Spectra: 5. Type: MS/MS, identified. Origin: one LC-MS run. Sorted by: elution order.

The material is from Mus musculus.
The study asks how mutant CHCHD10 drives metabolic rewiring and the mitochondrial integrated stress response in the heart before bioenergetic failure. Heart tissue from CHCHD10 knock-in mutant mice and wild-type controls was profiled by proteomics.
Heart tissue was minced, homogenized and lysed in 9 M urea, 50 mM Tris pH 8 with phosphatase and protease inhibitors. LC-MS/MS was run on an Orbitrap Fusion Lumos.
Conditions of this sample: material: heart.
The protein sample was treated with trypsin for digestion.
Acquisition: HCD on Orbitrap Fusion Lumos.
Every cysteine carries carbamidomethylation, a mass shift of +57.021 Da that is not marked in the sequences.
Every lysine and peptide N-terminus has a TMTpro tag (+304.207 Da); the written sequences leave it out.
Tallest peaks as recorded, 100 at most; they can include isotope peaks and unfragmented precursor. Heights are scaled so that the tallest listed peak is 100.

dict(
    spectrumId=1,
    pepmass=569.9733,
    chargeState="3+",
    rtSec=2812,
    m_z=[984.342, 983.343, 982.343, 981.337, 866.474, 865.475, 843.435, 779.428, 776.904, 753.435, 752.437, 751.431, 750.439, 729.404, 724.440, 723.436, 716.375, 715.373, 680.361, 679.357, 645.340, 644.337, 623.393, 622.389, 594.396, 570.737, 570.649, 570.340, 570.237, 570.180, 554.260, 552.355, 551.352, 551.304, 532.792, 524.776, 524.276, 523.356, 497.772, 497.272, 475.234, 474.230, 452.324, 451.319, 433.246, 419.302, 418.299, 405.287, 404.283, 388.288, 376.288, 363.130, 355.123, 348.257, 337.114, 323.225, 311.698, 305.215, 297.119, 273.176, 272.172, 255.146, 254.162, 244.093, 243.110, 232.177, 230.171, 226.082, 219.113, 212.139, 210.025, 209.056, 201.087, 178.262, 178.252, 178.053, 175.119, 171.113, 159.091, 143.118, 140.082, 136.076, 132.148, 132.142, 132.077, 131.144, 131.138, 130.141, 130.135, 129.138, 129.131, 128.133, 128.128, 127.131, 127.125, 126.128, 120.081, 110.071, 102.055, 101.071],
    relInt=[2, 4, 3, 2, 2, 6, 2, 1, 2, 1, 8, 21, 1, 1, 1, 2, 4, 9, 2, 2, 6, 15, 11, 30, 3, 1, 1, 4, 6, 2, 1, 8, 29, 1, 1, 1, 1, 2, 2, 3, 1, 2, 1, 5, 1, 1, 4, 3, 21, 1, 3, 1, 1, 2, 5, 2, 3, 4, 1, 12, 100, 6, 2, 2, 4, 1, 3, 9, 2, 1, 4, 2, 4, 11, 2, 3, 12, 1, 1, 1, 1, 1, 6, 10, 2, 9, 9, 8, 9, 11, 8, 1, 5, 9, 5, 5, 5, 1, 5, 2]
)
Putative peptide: VFAENQAGLSDPR
Estimated confidence: 99%
Error: +4.0 ppm
Organism: Mus musculus
Stretches of unproven order: G8-L9, S10-D11
Assignments: 101.07 [imm(Q)], 102.06 [imm(E)], 120.08 [imm(F)], 126.13 [tag reporter], 127.13 [tag reporter], 127.13 [tag reporter], 128.13 [tag reporter], 128.13 [tag reporter], 129.13 [tag reporter], 129.14 [tag reporter], 130.14 [tag reporter], 130.14 [tag reporter], 131.14 [tag reporter], 131.14 [tag reporter], 132.14 [tag reporter], 132.15 [tag reporter], 143.12 [int GL-CO], 171.11 [int GL], 175.12 [y1], 201.09 [int AE], 219.11 [int FA], 226.08 [int EN-H2O], 243.11 [int NQ], 244.09 [int EN], 254.16 [y2-H2O], 255.15 [y2-NH3], 272.17 [y2], 273.18 [y2 13C], 305.22 [cleaved tag], 376.29 [a1], 404.28 [b1], 405.29 [b1 13C], 474.23 [y4], 475.23 [y4 13C], 523.36 [a2], 551.35 [b2], 552.36 [b2 13C], 594.40 [a3], 622.39 [b3], 623.39 [b3 13C], 644.34 [y6], 645.34 [y6 13C], 715.37 [y7], 716.38 [y7 13C], 723.44 [a4], 724.44 [a4 13C], 751.43 [b4], 752.44 [b4 13C], 753.44 [b4 13C2], 843.44 [y8], 865.48 [b5], 866.47 [b5 13C]

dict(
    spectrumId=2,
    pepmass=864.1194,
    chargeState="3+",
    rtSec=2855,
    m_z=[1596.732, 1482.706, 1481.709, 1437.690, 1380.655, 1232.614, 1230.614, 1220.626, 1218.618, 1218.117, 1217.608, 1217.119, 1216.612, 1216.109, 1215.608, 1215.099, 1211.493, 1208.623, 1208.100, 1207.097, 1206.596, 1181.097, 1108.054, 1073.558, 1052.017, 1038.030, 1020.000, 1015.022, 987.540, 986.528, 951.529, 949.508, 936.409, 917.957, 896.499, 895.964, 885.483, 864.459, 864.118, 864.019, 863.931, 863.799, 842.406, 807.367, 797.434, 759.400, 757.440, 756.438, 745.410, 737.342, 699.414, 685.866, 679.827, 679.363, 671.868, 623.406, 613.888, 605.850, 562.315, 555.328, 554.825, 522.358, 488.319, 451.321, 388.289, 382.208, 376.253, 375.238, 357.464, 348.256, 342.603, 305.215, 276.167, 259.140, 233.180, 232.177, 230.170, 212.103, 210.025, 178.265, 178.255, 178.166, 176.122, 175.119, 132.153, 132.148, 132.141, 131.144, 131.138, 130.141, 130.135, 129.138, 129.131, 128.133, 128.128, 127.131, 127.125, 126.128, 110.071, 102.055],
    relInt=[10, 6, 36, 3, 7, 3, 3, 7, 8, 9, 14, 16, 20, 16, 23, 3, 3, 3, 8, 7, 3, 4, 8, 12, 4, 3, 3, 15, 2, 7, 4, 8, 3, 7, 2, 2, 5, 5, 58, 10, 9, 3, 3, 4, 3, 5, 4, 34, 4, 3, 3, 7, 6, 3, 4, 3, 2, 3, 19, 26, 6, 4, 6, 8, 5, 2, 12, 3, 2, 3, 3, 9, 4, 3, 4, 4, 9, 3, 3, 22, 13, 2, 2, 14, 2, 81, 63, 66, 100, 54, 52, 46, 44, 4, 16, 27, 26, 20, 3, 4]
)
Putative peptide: AADKDTCFSTEGPNLVTR
Estimated confidence: 99%
Error: +0.4 ppm
Organism: Mus musculus
Stretches of unproven order: A2-D3, P13-N14
Assignments: 102.06 [imm(E)], 126.13 [tag reporter], 127.13 [tag reporter], 127.13 [tag reporter], 128.13 [tag reporter], 128.13 [tag reporter], 129.13 [tag reporter], 129.14 [tag reporter], 130.14 [tag reporter], 130.14 [tag reporter], 131.14 [tag reporter], 131.14 [tag reporter], 132.14 [tag reporter], 132.15 [tag reporter], 132.15 [tag reporter], 175.12 [y1], 176.12 [y1 13C], 212.10 [int PN], 259.14 [y2-NH3], 276.17 [y2], 305.22 [cleaved tag], 348.26 [a1], 375.24 [y3], 376.25 [b1], 382.21 [int GPNL], 488.32 [y4], 555.33 [b5^2], 562.32 [b3], 605.85 [b6^2], 685.87 [b7^2], 699.41 [y6], 756.44 [y7], 757.44 [y7 13C], 759.40 [b8^2], 864.12 [precursor^3], 864.46 [precursor^3 13C], 885.48 [y8], 917.96 [b11^2], 986.53 [y9], 987.54 [y9 13C], 1015.02 [y15^2], 1052.02 [b14^2], 1073.56 [y10], 1108.05 [y17^2], 1208.62 [b17^2], 1220.63 [y11], 1380.66 [y12], 1481.71 [y13], 1482.71 [y13 13C], 1596.73 [y14]

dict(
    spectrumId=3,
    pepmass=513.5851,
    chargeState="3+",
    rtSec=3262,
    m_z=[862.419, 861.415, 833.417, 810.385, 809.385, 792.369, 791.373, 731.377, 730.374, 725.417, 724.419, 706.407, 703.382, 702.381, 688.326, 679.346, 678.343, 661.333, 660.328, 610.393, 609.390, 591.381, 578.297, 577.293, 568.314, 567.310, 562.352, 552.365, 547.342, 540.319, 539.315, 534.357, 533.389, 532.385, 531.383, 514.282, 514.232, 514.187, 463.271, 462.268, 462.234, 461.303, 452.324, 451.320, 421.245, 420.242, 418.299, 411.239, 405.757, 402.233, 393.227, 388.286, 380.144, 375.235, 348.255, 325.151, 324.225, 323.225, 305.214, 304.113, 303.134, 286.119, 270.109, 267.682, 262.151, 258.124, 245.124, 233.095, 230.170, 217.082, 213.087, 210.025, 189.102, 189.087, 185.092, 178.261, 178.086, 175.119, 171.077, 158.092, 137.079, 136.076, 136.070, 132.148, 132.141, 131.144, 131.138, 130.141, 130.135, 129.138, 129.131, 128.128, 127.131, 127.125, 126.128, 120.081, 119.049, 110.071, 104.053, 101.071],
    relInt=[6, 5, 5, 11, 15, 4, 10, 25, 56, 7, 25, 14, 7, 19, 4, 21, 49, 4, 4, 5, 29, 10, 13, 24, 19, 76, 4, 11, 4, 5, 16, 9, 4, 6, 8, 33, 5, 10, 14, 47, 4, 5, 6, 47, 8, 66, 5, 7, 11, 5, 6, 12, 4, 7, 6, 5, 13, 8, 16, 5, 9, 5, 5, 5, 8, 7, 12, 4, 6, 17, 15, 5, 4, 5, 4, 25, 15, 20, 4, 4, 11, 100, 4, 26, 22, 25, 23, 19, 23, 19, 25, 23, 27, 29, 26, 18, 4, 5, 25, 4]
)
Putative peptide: DFYMTDSISR
Estimated confidence: 90%
Error: -4.7 ppm
Organism: Mus musculus
Stretches of unproven order: none
Assignments: 104.05 [imm(M)], 120.08 [imm(F)], 126.13 [tag reporter], 127.13 [tag reporter], 127.13 [tag reporter], 128.13 [tag reporter], 129.13 [tag reporter], 129.14 [tag reporter], 130.14 [tag reporter], 130.14 [tag reporter], 131.14 [tag reporter], 131.14 [tag reporter], 132.14 [tag reporter], 132.15 [tag reporter], 136.08 [imm(Y)], 137.08 [imm(Y) 13C], 158.09 [y1-NH3], 175.12 [y1], 189.09 [int TD-CO], 217.08 [int TD], 233.10 [int MT], 245.12 [y2-NH3], 262.15 [y2], 304.11 [int TDS], 305.21 [cleaved tag], 375.24 [y3], 420.24 [b1], 421.25 [b1 13C], 462.27 [y4], 463.27 [y4 13C], 539.32 [a2], 540.32 [a2 13C], 567.31 [b2], 568.31 [b2 13C], 577.29 [y5], 578.30 [y5 13C], 660.33 [y6-H2O], 678.34 [y6], 679.35 [y6 13C], 702.38 [a3], 703.38 [a3 13C], 730.37 [b3], 731.38 [b3 13C], 791.37 [y7-H2O], 792.37 [y7-H2O 13C], 809.39 [y7], 810.39 [y7 13C], 833.42 [a4], 861.42 [b4]

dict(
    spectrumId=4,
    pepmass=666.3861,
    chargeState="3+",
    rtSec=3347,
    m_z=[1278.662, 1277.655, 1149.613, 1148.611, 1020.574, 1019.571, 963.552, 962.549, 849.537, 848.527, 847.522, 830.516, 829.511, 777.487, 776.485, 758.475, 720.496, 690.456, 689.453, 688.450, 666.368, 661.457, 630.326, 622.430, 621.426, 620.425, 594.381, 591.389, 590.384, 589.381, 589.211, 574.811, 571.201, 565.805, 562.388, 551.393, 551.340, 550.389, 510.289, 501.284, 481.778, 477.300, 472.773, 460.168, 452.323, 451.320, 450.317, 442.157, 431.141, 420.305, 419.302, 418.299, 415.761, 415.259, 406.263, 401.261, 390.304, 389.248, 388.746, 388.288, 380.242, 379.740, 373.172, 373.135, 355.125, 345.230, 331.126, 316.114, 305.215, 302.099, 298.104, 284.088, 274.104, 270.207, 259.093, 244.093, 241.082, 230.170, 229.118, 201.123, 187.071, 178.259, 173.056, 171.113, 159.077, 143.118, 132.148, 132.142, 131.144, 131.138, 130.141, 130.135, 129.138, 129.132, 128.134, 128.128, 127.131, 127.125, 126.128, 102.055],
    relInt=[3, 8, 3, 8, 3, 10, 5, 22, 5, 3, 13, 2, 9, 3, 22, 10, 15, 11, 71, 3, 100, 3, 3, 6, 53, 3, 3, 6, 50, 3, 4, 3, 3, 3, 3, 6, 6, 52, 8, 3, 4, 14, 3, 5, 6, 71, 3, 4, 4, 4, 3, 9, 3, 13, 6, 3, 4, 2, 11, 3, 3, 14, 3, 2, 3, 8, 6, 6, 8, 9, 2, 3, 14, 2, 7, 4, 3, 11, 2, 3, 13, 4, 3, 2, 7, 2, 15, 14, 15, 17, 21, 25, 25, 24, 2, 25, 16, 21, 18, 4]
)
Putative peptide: TALVSADGEEVAVK
Estimated confidence: 99%
Error: +1.4 ppm
Organism: Mus musculus
Stretches of unproven order: none
Assignments: 102.06 [imm(E)], 126.13 [tag reporter], 127.13 [tag reporter], 127.13 [tag reporter], 128.13 [tag reporter], 128.13 [tag reporter], 129.13 [tag reporter], 129.14 [tag reporter], 130.14 [tag reporter], 130.14 [tag reporter], 131.14 [tag reporter], 131.14 [tag reporter], 132.14 [tag reporter], 132.15 [tag reporter], 143.12 [int VA-CO], 159.08 [int SA], 171.11 [int VA], 173.06 [int DG], 187.07 [int AD], 201.12 [int EV-CO], 229.12 [int EV], 241.08 [int EE-H2O], 244.09 [int ADG], 259.09 [int EE], 274.10 [int SAD], 284.09 [int DGE-H2O], 298.10 [int GEE-H2O], 302.10 [int DGE], 305.22 [cleaved tag], 316.11 [int GEE], 331.13 [int SADG], 373.14 [int ADGE], 373.17 [int VSAD], 406.26 [b1], 431.14 [int DGEE], 451.32 [y1], 452.32 [y1 13C], 477.30 [b2], 550.39 [y2], 551.39 [y2 13C], 562.39 [a3], 590.38 [b3], 591.39 [b3 13C], 621.43 [y3], 622.43 [y3 13C], 661.46 [a4], 689.45 [b4], 690.46 [b4 13C], 720.50 [y4], 758.48 [b5-H2O], 776.49 [b5], 777.49 [b5 13C], 829.51 [b6-H2O], 830.52 [b6-H2O 13C], 847.52 [b6], 848.53 [b6 13C], 849.54 [y5], 962.55 [b7], 963.55 [b7 13C], 1019.57 [b8], 1020.57 [b8 13C], 1148.61 [b9], 1149.61 [b9 13C], 1277.66 [b10], 1278.66 [b10 13C]

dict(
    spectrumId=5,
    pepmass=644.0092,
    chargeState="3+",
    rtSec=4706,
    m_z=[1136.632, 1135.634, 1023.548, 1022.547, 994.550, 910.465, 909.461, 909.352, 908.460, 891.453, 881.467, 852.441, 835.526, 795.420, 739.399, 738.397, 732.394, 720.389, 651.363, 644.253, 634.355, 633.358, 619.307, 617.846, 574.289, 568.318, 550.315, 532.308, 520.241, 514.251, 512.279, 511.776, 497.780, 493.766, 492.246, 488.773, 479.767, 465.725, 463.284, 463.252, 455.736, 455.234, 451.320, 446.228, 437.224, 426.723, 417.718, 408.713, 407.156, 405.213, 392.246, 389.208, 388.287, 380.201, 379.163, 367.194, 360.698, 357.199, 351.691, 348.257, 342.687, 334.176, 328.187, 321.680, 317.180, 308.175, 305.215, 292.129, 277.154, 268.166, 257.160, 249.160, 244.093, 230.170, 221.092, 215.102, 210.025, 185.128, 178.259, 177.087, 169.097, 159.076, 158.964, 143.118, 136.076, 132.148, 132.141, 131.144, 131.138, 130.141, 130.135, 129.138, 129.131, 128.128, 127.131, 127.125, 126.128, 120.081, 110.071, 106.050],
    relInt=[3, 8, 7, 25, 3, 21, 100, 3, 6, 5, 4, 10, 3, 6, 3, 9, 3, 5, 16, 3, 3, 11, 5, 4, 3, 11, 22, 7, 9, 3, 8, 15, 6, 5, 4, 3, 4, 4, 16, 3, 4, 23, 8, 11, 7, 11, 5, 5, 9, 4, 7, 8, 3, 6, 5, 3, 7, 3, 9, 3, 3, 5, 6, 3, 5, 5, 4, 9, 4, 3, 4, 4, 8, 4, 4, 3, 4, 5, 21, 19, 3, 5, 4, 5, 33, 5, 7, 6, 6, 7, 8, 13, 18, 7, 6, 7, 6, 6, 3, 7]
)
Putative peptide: SASTSGGGILVDAGYLAS
Estimated confidence: 99%
Error: +2.2 ppm
Organism: Mus musculus
Stretches of unproven order: V11-L16
Assignments: 106.05 [y1], 126.13 [tag reporter], 127.13 [tag reporter], 127.13 [tag reporter], 128.13 [tag reporter], 129.13 [tag reporter], 129.14 [tag reporter], 130.14 [tag reporter], 130.14 [tag reporter], 131.14 [tag reporter], 131.14 [tag reporter], 132.14 [tag reporter], 132.15 [tag reporter], 136.08 [imm(Y)], 159.08 [y2-H2O], 177.09 [y2], 185.13 [int LA], 215.10 [int VD], 221.09 [int GY], 244.09 [int DAG], 249.16 [int YL-CO], 277.15 [int YL], 292.13 [int AGY], 305.22 [cleaved tag], 328.19 [int LVD], 334.18 [int GYL], 392.25 [b1], 405.21 [int AGYL], 407.16 [int DAGY], 463.28 [b2], 492.25 [y5-H2O], 532.31 [b3-H2O], 550.32 [b3], 633.36 [b4-H2O], 651.36 [b4], 720.39 [b5-H2O], 738.40 [b5], 739.40 [b5 13C], 795.42 [b6], 852.44 [b7], 881.47 [a8], 891.45 [b8-H2O], 909.46 [b8], 910.47 [b8 13C], 994.55 [a9], 1022.55 [b9], 1023.55 [b9 13C], 1135.63 [b10], 1136.63 [b10 13C]